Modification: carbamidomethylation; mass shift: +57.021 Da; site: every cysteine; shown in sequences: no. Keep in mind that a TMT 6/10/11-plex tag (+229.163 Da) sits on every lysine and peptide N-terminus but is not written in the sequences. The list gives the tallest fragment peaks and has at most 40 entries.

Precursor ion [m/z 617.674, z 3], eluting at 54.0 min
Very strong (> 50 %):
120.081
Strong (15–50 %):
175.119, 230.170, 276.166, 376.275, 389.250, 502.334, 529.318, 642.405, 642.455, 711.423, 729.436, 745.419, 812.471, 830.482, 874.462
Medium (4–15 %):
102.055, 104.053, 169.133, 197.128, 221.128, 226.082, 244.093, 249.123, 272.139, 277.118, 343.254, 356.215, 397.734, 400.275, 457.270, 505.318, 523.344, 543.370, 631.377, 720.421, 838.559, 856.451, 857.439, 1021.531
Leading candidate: LGELSTFENEILTR
Confidence: confident
Alternative assignments: nothing close
Modifications: only the fixed ones; Molecular formula: C79[13C]4H136N19[15N]O27; Backbone bonds with an ion: 13 of 13; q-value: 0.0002; Precursor neutral mass: 1850.000 Da
Fragment annotation: Imm-F (120.081); b3 (529.318); y6 (745.419); y3 (389.250); y4 (502.334); y7 (874.462); b6-18 (812.471); b6 (830.482); cleaved tag (230.170); y1 (175.119); b5 (729.436); b4 (642.405); y2 (276.166); b5-18 (711.423); y5 (631.377); int(TF-28) (221.128); Imm-E (102.055); y8 (1021.531); int(TF) (249.123); int(EN) (244.093); int(FE) (277.118); y7-17 (857.439); b1 (343.254); b2 (400.275); int(EN-18) (226.082); int(EIL) (356.215); y7-18 (856.451)

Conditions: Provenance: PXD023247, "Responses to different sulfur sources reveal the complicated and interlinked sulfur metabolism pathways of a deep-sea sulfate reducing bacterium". The biological material was derived from Oceanidesulfovibrio marinus. Sample conditions: run type: fraction series; strain: CS1; material: cells. The digesting enzyme was trypsin. Recorded with HCD fragmentation (instrument: Q Exactive Plus).